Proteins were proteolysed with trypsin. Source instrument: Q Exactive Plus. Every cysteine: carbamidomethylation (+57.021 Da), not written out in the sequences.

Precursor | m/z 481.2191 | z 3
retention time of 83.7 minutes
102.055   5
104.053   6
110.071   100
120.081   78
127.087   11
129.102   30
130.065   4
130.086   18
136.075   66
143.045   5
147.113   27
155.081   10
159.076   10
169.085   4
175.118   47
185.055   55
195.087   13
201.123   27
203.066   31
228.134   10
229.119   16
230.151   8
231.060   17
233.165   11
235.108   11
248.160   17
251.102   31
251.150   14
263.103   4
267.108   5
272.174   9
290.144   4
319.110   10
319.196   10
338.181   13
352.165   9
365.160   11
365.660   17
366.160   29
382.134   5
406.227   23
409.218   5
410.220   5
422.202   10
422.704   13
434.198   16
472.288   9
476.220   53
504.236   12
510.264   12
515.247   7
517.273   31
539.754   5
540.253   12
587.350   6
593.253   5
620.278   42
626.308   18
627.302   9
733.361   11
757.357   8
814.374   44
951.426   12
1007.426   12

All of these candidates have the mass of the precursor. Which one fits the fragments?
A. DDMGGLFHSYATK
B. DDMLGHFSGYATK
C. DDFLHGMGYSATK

DDFLHGMGYSATK (C).

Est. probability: 0.99
Labelled peaks: imm. M (104.053), imm. H (110.071), imm. F (120.081), y1-H2O (129.102), y1-NH3 (130.086), imm. Y (136.075), y1 (147.113), int(SA) (159.076), int(HG) (195.087), a2 (203.066), y2-H2O (230.151), b2 (231.060), int(DF-CO) (235.108), y2 (248.160), int(YS) (251.102), int(LH) (251.150), int(DF) (263.103), y3 (319.196), y4 (406.227), y9++ (476.220), y6 (626.308), y7 (757.357), y8 (814.374), y9 (951.426)